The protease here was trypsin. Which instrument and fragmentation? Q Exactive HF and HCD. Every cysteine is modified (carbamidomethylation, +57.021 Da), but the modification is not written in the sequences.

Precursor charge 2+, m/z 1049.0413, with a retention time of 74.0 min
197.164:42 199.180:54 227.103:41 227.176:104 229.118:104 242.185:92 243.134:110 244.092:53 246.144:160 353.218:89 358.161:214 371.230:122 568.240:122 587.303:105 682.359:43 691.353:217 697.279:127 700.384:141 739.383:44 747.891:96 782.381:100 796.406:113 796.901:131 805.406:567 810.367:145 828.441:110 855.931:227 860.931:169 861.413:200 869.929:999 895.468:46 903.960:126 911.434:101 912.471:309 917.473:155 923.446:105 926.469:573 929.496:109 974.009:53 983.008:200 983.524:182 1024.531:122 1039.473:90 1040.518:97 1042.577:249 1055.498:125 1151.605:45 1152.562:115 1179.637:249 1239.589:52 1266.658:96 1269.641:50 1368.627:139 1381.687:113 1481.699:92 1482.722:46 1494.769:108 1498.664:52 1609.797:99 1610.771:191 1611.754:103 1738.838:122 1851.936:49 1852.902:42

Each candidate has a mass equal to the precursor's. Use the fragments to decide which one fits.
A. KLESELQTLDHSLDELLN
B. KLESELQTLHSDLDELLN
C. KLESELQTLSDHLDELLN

KLESELQTLHSDLDELLN, option B. Matched b and y ions: 21 for A, 23 for B and 21 for C.

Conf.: 99%
Identified fragments: 199.180 int LL-CO; 227.176 int LL; 229.118 y2-NH3; 242.185 b2; 243.134 int LE; 246.144 y2; 353.218 b3-H2O; 358.161 int LDE; 371.230 b3; 587.303 b5; 691.353 b12^2; 700.384 b6; 739.383 b13-NH3^2; 747.891 b13^2; 796.406 b14-H2O^2; 796.901 b14-NH3^2; 805.406 b14^2; 828.441 b7; 860.931 b15-H2O^2; 861.413 b15-NH3^2; 869.929 b15^2; 912.471 b8-NH3; 917.473 b16-H2O^2; 926.469 b16^2; 929.496 b8; 974.009 b17-H2O^2; 983.008 b17^2; 1040.518 prec-NH3^2; 1042.577 b9; 1055.498 y9; 1179.637 b10; 1266.658 b11; 1269.641 y11; 1381.687 b12; 1494.769 b13; 1609.797 b14; 1738.838 b15; 1851.936 b16